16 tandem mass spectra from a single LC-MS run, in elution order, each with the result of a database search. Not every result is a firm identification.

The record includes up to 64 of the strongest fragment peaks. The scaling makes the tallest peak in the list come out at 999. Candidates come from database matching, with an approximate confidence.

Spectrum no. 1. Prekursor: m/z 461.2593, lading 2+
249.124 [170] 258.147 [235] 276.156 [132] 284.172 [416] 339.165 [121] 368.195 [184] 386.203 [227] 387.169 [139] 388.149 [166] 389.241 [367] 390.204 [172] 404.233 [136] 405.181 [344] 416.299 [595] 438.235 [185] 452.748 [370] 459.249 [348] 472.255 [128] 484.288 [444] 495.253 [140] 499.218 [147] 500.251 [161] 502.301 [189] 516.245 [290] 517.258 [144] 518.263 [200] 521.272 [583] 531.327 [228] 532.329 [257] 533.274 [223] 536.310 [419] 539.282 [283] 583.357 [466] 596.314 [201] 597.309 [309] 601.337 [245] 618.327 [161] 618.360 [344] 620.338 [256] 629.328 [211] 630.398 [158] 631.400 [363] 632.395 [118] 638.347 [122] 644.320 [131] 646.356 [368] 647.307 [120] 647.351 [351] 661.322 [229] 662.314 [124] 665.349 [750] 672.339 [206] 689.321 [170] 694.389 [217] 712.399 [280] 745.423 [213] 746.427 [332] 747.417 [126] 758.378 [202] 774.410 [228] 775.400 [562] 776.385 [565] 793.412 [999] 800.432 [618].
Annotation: 284.172 [y2], 339.165 [b3], 438.235 [b4], 452.748 [p-NH3^2], 484.288 [y4], 521.272 [b5-H2O], 539.282 [b5], 583.357 [y5], 620.338 [b6-H2O], 638.347 [b6], 694.389 [y6], 758.378 [b7-NH3]
Best hit: QVE(-18.01)VTVHK (confidence 65%)

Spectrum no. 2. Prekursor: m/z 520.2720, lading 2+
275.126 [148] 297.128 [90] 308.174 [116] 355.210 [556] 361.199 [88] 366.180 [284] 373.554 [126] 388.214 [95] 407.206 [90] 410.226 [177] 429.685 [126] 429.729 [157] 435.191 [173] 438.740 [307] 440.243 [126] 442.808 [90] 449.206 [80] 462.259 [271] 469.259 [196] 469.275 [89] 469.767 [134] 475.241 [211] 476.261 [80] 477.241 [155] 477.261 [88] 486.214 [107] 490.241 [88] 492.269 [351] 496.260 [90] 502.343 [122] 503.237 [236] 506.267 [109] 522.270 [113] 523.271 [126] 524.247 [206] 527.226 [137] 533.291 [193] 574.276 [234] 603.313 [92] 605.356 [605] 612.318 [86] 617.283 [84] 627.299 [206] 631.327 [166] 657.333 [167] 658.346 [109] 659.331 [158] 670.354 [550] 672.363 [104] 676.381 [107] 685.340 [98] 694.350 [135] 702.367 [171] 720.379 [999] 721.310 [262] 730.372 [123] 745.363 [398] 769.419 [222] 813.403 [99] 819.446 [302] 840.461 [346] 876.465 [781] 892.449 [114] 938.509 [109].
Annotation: 355.210 [y3], 366.180 [int. DLH], 410.226 [y7^2], 429.729 [y8-H2O^2], 435.191 [b4], 438.740 [y8^2], 475.241 [y4-NH3], 492.269 [y4], 503.237 [int. DLHH], 605.356 [y5], 657.333 [a6], 685.340 [b6], 702.367 [y6-H2O], 720.379 [y6], 819.446 [y7], 876.465 [y8]
Best hit: YGVDLHHAK (confidence 99%)
Peptide ends: one end was not made by the enzyme; Order not fixed by the main ion series: H7-K9

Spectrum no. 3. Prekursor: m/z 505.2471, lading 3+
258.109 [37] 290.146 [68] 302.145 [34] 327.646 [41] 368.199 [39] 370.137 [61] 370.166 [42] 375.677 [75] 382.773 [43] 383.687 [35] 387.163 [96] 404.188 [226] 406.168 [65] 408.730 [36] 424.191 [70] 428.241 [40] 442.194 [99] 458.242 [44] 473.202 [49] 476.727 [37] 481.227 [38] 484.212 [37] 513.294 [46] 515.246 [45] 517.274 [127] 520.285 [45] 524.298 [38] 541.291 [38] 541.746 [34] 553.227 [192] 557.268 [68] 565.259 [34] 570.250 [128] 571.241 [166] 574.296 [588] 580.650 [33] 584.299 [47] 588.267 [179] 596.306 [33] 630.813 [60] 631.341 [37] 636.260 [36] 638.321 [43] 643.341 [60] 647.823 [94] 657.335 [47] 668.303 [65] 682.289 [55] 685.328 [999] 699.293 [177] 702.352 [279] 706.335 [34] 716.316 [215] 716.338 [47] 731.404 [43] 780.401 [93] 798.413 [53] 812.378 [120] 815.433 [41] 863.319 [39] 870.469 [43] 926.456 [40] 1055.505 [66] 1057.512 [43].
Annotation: 290.146 [y2], 387.163 [y3-NH3], 404.188 [y3], 442.194 [b4-NH3], 517.274 [y4], 557.268 [y5-NH3], 570.250 [b5-H2O], 571.241 [b5-NH3], 574.296 [y5], 588.267 [b5], 647.823 [y11-H2O^2], 685.328 [y6-NH3], 699.293 [b6], 702.352 [y6], 798.413 [y7-NH3], 812.378 [b7], 815.433 [y7], 926.456 [y8], 1055.505 [y9]
Best hit: SNEKEQ(-17.03)LQGLNDR (confidence 35%); else SN(-17.03)EKEQLQGLNDR (confidence 20%); else SNEKEQLQ(-17.03)GLNDR (confidence 10%)
The doubt is over which residue is modified.

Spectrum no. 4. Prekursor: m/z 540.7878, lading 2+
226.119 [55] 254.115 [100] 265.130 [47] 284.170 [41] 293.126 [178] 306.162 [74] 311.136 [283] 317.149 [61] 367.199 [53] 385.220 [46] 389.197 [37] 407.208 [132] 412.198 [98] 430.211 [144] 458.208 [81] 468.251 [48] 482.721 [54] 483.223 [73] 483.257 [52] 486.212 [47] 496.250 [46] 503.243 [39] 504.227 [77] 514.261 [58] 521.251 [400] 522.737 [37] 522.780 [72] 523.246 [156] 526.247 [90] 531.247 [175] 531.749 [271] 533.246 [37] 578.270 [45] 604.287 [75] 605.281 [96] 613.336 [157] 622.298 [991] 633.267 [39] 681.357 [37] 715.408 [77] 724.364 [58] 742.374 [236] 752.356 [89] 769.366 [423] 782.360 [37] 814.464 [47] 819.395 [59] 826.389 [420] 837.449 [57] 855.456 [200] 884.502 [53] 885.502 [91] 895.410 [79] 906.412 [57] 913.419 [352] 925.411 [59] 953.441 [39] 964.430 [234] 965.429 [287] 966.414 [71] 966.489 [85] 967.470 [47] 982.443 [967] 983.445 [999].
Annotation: 226.119 [b2], 284.170 [y2], 385.220 [y3], 468.251 [b4], 483.257 [y8-H2O^2], 496.250 [y4-H2O], 514.261 [y4], 613.336 [y5], 724.364 [y6-H2O], 742.374 [y6], 837.449 [y7-H2O], 855.456 [y7], 966.489 [y8-NH3]
Best hit: PQIEVETHK (confidence 90%)
Protein: Cytoplasmic dynein 1 heavy chain 1 (DYNC1H1, Q14204); Protein's organism: Homo sapiens; Peptide ends: one end was not made by the enzyme; Order not fixed by the main ion series: P1-Q2, H8-K9

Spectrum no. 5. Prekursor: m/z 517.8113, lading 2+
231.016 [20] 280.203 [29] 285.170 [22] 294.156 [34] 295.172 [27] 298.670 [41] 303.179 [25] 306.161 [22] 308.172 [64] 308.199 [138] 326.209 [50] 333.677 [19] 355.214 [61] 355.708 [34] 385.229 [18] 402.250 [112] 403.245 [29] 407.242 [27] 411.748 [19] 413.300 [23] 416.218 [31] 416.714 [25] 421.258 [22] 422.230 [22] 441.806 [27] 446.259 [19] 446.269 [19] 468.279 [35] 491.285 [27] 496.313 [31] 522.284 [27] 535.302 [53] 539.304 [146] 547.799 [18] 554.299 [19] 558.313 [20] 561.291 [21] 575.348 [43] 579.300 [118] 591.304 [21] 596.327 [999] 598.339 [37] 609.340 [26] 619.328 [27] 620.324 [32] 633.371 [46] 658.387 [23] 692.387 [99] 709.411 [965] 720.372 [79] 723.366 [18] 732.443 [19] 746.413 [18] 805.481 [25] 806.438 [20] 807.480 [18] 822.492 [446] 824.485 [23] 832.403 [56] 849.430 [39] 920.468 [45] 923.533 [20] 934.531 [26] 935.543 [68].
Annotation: nothing assigned
Best hit: no confident match

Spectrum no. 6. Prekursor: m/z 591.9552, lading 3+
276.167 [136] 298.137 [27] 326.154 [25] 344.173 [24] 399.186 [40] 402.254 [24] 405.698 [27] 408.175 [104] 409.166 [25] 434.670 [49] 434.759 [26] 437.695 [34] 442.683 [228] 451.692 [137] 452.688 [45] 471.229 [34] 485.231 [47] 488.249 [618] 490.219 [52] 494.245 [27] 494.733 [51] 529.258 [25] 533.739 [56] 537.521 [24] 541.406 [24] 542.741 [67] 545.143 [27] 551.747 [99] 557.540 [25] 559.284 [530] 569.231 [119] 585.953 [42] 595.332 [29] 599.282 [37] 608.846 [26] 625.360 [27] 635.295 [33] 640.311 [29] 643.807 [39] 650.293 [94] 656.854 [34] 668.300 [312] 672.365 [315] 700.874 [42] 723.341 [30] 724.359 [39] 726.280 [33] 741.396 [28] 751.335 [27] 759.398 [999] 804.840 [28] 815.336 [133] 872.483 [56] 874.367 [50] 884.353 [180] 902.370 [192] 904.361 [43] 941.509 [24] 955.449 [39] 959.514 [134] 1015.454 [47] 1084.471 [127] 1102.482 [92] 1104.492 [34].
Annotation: nothing assigned
Best hit: none found

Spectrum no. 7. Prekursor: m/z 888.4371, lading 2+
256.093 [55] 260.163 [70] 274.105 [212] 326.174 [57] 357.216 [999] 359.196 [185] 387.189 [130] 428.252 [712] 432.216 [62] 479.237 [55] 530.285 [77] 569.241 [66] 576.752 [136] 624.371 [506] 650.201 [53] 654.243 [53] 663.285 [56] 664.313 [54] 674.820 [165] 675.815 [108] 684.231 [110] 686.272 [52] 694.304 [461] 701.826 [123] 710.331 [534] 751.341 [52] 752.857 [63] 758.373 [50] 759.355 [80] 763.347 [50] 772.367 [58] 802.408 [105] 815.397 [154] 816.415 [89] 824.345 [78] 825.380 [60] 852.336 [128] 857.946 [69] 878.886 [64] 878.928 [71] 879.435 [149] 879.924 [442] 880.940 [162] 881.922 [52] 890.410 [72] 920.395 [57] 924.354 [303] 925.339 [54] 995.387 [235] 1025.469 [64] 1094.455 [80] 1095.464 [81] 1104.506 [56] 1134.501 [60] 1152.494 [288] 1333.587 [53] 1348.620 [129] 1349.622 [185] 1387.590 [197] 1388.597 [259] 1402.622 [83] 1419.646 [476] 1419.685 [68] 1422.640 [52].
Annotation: 260.163 [y2], 357.216 [y3], 428.252 [y4], 479.237 [b4], 576.752 [b10^2], 624.371 [y6], 674.820 [b12^2], 701.826 [b13-NH3^2], 710.331 [b13^2], 758.373 [y14-H2O^2], 815.397 [b15^2], 879.435 [p-H2O^2], 879.924 [p-NH3^2], 920.395 [b7-NH3], 1134.501 [b10-H2O], 1152.494 [b10], 1348.620 [b12], 1349.622 [b12 M+1], 1402.622 [b13-NH3], 1419.646 [b13]
Best hit: QNVHFHC(+71.04)SGAPVAPLQ (confidence 85%)
Protein: Calcium/calmodulin-dependent protein kinase type II subunit beta (CAMK2B, Q13554); Protein's organism: Homo sapiens; Peptide ends: one end was not made by the enzyme; Order not fixed by the main ion series: Q1-H4, F5-A10, P11-V12

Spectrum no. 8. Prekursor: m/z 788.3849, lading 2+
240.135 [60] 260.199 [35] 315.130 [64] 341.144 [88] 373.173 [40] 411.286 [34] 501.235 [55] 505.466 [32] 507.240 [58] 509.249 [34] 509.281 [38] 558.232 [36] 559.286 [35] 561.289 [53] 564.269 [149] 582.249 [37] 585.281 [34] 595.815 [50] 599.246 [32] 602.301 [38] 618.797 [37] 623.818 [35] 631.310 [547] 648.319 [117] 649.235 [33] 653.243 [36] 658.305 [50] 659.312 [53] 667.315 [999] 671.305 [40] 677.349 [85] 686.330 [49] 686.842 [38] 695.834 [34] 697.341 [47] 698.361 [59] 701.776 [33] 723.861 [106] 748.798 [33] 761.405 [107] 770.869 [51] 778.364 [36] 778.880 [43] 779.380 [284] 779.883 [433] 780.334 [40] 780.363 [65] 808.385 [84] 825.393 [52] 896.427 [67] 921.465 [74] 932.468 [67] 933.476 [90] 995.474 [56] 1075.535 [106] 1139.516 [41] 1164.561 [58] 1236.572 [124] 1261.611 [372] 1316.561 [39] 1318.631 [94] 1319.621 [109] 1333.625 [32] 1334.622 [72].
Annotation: 240.135 [b2-H2O], 260.199 [y2], 373.173 [b3], 501.235 [b4], 558.232 [int. N(+0.98)QWQ], 561.289 [y5], 602.301 [y10^2], 648.319 [y6], 723.861 [y12^2], 761.405 [y7], 779.380 [p-H2O^2], 779.883 [p-NH3^2], 1075.535 [y9], 1316.561 [b11], 1318.631 [y11]
Best hit: EKN(+0.98)QWQLSADDLK (confidence 98%)
Protein: 2',3'-cyclic-nucleotide 3'-phosphodiesterase (CNP, P09543); Protein's organism: Homo sapiens; Order not fixed by the main ion series: W5-Q6, A9-D11, L12-K13

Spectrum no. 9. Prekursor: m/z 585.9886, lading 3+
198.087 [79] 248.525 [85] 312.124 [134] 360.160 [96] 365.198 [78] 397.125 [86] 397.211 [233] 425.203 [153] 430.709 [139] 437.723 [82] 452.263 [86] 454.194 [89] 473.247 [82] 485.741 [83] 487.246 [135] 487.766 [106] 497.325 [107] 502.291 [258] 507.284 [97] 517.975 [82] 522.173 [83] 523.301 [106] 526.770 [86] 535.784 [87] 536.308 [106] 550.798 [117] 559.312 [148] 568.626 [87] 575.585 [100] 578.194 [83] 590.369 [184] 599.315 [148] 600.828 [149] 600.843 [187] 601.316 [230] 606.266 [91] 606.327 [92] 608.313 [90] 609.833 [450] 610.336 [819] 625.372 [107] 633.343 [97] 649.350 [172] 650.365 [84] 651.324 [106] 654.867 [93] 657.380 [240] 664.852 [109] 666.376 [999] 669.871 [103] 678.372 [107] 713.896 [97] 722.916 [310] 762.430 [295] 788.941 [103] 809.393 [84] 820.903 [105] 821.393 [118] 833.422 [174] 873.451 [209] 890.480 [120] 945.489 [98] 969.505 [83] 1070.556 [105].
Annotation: 312.124 [b3], 397.211 [a4], 425.203 [b4], 502.291 [y8^2], 550.798 [y9-NH3^2], 559.312 [y9^2], 600.828 [y10-H2O^2], 601.316 [y10-NH3^2], 609.833 [y10^2], 625.372 [y5], 657.380 [y11-H2O^2], 666.376 [y11^2], 722.916 [y12^2], 762.430 [y6], 873.451 [y7-NH3], 890.480 [y7]
Best hit: EAE(-18.01)LLTNLQHEHIVK (confidence 45%); else E(-18.01)AELLTNLQHEHIVK (confidence 45%)
The doubt is over which residue is modified.

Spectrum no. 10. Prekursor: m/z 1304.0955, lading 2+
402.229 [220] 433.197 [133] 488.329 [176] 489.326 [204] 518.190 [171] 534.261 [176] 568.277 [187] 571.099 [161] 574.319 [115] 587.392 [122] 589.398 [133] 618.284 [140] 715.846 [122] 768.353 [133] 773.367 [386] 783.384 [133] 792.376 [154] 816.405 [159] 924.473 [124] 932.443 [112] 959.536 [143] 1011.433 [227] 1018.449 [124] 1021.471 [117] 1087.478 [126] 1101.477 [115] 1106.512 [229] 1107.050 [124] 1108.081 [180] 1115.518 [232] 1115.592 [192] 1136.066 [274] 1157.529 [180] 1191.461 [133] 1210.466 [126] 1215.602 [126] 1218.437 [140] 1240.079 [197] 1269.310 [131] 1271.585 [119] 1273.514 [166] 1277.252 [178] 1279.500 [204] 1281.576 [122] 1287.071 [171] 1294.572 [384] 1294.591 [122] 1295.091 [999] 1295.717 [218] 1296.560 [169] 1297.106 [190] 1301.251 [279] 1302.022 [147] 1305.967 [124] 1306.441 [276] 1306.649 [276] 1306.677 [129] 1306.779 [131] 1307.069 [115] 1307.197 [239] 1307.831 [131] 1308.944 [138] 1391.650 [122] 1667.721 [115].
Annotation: 488.329 [y4], 534.261 [b4], 587.392 [y5], 618.284 [b5-NH3], 1087.478 [b8], 1101.477 [y17^2], 1295.091 [p-H2O^2], 1391.650 [y11]
Best hit: EYLQTHWEEEEC(+71.04)Q(+0.98)QDVSLLR (confidence 25%); else EYLQTHWEEEEC(+71.04)QQ(+0.98)DVSLLR (confidence 20%); else QHTVIC(+71.04)SEHFRPEC(+71.04)FSAFGNR (confidence 10%)

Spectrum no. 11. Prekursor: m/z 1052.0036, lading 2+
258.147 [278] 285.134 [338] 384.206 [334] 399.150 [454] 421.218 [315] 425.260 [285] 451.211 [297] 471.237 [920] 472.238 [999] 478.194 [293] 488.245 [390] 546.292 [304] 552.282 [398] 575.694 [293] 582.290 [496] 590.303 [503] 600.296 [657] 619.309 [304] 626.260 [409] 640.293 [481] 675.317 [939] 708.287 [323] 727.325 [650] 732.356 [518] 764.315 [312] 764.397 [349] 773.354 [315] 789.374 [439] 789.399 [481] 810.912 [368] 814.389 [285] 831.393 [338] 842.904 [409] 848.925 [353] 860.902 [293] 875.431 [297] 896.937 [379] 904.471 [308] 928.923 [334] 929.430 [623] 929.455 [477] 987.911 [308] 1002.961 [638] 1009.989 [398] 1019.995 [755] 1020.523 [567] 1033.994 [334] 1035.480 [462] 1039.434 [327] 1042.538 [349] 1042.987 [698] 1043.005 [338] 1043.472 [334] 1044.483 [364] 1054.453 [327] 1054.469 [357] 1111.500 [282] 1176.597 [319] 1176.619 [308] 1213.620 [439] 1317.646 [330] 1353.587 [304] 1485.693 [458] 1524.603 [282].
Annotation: 384.206 [b3], 471.237 [b4], 600.296 [b5-H2O], 675.317 [b6], 732.356 [b7], 764.397 [y6], 789.374 [b8], 896.937 [y18-CH4SO^2], 928.923 [y18^2], 929.430 [b10-H2O], 1043.005 [p-H2O^2], 1043.472 [p-NH3^2], 1485.693 [y15]
Best hit: VFHSFGGGTGSGFTSLLM(+15.99)ER (confidence 80%)

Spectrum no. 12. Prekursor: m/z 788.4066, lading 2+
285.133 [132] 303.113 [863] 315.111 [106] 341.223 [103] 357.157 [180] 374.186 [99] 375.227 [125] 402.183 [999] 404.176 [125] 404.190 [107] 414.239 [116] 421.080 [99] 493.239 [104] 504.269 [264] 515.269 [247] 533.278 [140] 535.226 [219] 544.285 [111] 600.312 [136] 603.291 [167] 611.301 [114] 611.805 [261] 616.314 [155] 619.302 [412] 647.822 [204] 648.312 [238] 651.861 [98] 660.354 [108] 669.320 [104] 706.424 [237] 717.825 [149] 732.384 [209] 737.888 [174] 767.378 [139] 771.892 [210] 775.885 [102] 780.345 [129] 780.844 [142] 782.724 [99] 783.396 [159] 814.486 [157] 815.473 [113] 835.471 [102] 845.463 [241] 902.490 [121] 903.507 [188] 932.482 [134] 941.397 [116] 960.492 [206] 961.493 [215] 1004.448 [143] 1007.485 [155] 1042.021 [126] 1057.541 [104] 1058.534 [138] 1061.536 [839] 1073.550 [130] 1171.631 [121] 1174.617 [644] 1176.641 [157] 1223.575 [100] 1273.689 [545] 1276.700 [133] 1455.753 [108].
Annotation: 303.113 [b2], 374.186 [a3], 375.227 [y3], 402.183 [b3], 504.269 [y4], 515.269 [b4], 616.314 [b5], 619.302 [y5], 732.384 [y6], 845.463 [y7], 960.492 [y8], 961.493 [y8 M+1], 1061.536 [y9], 1174.617 [y10], 1273.689 [y11]
Best hit: C(+71.04)QVLTDLIDEEVK (confidence 99%)
Protein: Lysophospholipase-like protein 1 (LYPLAL1, Q5VWZ2); Protein's organism: Homo sapiens; Peptide ends: one end was not made by the enzyme; Order not fixed by the main ion series: C1-Q2, E11-K13

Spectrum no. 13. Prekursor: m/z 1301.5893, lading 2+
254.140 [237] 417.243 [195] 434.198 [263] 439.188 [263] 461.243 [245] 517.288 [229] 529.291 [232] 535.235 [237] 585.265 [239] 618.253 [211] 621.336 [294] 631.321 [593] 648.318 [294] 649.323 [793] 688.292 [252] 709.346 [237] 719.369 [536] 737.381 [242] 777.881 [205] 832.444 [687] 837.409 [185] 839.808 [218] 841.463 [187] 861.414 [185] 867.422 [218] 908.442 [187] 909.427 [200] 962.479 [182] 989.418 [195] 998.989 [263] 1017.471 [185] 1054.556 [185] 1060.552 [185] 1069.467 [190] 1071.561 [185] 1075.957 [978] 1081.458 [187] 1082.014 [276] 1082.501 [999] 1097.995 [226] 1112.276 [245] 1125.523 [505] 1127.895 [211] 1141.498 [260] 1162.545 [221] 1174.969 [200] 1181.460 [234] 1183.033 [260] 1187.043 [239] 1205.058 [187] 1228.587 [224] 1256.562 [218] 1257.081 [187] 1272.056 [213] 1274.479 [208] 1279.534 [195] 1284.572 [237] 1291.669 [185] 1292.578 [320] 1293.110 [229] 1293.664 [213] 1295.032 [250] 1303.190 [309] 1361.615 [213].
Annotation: 434.198 [y4], 439.188 [b4], 461.243 [int. YSPL], 631.321 [b6-H2O], 648.318 [y6], 649.323 [b6], 719.369 [y7], 832.444 [y8], 861.414 [b8], 1060.552 [y10], 1082.501 [y19^2], 1292.578 [p-H2O^2]
Best hit: STYSPLPDDYNC(+71.04)N(+0.98)VELALTSDGR (confidence 30%); else STYSPLPDDYN(+0.98)C(+71.04)NVELALTSDGR (confidence 10%); else STYSPLPDDYNC(+71.04)NVELALTSDGR picked at isotope +1 (confidence 5%)

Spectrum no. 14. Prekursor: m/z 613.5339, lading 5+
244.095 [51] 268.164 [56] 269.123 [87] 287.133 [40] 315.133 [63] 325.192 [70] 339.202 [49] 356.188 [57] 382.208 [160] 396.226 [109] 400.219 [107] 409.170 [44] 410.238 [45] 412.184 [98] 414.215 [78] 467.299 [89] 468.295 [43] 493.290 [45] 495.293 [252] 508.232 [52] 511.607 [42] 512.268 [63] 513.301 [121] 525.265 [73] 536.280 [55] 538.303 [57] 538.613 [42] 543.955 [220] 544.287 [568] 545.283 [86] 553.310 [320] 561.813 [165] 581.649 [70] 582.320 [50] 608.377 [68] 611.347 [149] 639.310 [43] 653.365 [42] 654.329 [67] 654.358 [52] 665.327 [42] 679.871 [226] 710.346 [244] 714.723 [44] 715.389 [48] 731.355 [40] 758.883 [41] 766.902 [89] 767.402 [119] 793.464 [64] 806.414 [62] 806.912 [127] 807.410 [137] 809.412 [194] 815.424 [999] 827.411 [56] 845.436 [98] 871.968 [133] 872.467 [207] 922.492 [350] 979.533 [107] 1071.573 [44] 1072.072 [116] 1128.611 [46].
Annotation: 244.095 [b3], 315.133 [b4], 339.202 [int. PLQ], 396.226 [int. PLQG], 410.238 [int. APLQ], 412.184 [b5], 414.215 [int. HYL], 493.290 [y8^2], 495.293 [int. PLQGV], 508.232 [int. PC(+71.04)HV], 511.607 [y12^3], 525.265 [b6], 536.280 [y5-NH3], 543.955 [y13^3], 553.310 [y5], 561.813 [y9^2], 581.649 [y14^3], 608.377 [int. PLQGVL], 611.347 [y10^2], 679.871 [y11^2], 710.346 [b8], 714.723 [y19^3], 766.902 [y12^2], 767.402 [y12^2 M+1], 806.414 [y13-H2O^2], 806.912 [y13-NH3^2], 807.410 [y13-NH3^2 M+1], 809.412 [b9], 815.424 [y13^2], 871.968 [y14^2], 872.467 [y14^2 M+1], 922.492 [b10], 979.533 [b11], 1071.573 [y19^2]
Best hit: AGDAPLQGVLGGALTIPC(+71.04)HVHYLRPPPSR (confidence 99%)
Protein: Brevican core protein (BCAN, Q96GW7); Protein's organism: Homo sapiens; Peptide ends: one end was not made by the enzyme; Order not fixed by the main ion series: A1-D3, Q7-G8, G12-T15, Y22-R24, P25-R29

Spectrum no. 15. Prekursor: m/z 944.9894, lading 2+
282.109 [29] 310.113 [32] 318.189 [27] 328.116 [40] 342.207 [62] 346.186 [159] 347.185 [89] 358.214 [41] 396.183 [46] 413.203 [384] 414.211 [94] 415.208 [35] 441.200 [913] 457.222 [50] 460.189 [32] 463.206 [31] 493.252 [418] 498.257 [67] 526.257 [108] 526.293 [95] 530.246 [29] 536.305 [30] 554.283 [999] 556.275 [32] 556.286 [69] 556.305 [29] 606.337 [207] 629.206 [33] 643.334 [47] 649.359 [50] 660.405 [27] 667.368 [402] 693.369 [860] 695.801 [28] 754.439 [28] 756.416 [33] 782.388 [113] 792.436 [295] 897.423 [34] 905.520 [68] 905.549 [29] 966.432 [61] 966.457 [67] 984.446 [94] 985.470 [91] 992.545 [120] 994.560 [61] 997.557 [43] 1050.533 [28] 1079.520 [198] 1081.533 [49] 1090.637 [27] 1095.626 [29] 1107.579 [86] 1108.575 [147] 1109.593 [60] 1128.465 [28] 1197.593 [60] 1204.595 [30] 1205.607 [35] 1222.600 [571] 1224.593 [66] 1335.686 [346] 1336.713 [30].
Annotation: 328.116 [b3], 346.186 [y3], 413.203 [a4], 441.200 [b4], 493.252 [y4], 554.283 [b5], 606.337 [y5], 649.359 [b6-H2O], 667.368 [b6], 693.369 [y6], 782.388 [b7], 792.436 [y7], 897.423 [b8], 905.520 [y8], 966.432 [b9-H2O], 984.446 [b9], 992.545 [y9], 1079.520 [b10-H2O], 1107.579 [y10], 1204.595 [y11-H2O], 1205.607 [y11-H2O M+1], 1222.600 [y11], 1335.686 [y12]
Best hit: (-18.01)-ETDLLLDDSLVSIFGNR (confidence 75%)

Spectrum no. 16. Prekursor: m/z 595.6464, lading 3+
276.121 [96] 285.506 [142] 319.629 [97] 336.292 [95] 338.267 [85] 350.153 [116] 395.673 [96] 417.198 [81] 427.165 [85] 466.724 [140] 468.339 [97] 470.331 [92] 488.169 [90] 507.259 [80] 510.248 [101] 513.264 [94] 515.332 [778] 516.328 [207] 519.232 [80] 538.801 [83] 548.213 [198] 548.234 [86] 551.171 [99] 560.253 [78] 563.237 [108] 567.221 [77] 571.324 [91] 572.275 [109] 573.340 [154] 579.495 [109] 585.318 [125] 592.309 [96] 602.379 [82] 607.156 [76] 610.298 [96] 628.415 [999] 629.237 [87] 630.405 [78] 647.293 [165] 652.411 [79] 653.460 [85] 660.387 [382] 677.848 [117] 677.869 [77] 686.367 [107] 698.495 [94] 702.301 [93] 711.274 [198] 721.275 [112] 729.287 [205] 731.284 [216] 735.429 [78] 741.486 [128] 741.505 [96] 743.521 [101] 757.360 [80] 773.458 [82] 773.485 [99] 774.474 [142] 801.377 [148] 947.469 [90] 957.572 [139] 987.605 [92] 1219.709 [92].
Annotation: 515.332 [y4], 548.213 [b4-H2O], 628.415 [y5], 711.274 [b5-H2O], 729.287 [b5], 741.505 [y6], 957.572 [y8], 1219.709 [y10]
Best hit: DYTWYVDTILNLIR (confidence 90%)
Protein: AP-2 complex subunit alpha-2 (AP2A2, O94973); Protein's organism: Homo sapiens; Peptide ends: one end was not made by the enzyme; Order not fixed by the main ion series: D1-W4, D7-T8, N11-R14

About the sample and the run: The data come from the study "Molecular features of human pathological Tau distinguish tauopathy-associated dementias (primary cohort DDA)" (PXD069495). Sample origin: Homo sapiens. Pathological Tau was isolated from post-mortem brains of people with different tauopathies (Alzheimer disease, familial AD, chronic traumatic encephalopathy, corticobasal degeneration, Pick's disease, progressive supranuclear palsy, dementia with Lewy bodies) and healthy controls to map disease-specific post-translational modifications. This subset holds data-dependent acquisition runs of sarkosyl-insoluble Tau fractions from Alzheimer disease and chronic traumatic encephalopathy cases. Sample conditions: material: cerebral cortex; clinical group: chronic traumatic encephalopathy; extract: sarkosyl-insoluble fraction. The sample was digested using trypsin. The spectra were recorded on timsTOF Pro.